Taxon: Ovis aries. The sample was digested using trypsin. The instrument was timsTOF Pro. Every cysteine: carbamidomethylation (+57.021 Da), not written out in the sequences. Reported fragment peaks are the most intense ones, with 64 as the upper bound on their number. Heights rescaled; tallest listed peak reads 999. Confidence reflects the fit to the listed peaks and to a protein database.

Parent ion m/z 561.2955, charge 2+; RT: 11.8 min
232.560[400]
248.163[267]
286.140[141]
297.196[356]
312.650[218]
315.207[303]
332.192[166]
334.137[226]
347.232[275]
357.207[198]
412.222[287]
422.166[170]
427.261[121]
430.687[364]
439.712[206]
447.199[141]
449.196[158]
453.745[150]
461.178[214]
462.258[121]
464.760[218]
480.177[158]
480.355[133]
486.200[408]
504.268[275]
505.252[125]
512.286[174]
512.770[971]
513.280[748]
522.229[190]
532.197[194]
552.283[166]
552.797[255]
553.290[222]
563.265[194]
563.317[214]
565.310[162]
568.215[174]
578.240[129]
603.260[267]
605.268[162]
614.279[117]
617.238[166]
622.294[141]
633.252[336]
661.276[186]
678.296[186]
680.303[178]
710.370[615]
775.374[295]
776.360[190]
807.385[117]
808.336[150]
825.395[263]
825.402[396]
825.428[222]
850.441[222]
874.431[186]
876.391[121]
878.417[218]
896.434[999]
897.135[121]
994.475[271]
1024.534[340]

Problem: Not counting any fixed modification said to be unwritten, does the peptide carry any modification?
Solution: None.

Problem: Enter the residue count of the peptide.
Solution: 10 amino acid residues.

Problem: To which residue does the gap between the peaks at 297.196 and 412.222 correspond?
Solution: It works out to 115.026, which fits aspartate (D) (residue mass 115.027).

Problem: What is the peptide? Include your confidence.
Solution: PKADFTDVTK
Chance of being right: 0.99

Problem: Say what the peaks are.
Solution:
248.163  y_2
297.196  b_3
347.232  y_3
412.222  b_4
439.712  y_8-H2O²⁺
462.258  y_4
512.770  y_9²⁺
552.283  parent-H2O²⁺
710.370  y_6
775.374  b_7
807.385  y_7-H2O
825.402  y_7
874.431  b_8
878.417  y_8-H2O
896.434  y_8
1024.534  y_9

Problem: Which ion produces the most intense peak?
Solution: m/z 896.434 = y_8; the last 8 residues (ADFTDVTK), charge 1+.

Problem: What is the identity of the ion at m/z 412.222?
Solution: It is b_4 at m/z 412.222: the first 4 residues (PKAD), charge 1+.

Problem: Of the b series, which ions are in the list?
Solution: b3, b4, b7 and b8.